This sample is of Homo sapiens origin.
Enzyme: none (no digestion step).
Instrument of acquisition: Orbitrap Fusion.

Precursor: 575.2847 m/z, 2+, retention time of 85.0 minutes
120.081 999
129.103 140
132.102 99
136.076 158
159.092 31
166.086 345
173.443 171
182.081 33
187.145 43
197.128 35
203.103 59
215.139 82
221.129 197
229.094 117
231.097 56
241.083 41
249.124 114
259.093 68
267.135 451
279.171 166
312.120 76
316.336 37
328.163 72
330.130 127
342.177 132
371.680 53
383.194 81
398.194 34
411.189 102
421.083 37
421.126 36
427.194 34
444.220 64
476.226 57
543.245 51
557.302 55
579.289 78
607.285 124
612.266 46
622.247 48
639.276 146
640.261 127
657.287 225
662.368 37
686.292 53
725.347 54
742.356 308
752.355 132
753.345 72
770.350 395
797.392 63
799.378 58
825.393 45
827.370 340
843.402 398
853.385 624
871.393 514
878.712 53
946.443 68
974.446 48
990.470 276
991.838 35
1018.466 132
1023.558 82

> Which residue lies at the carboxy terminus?
Leucine or isoleucine, L/I.

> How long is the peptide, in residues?
Peptide length = 9 residues.

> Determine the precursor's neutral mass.
In daltons, 1148.555, from (m/z − 1.00728) × 2.

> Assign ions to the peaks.
m/z 120.081: imm(F)
m/z 853.385: b7-H2O
m/z 871.393: b7
m/z 843.402: a7
m/z 770.350: b6
m/z 742.356: a6
m/z 990.470: a8
m/z 279.171: y2
m/z 136.076: imm(Y)
m/z 1018.466: b8
m/z 607.285: b5
m/z 132.102: y1
m/z 579.289: a5
m/z 444.220: b4
m/z 427.194: b4-NH3

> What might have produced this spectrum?
TARDYYTFL, probability 99%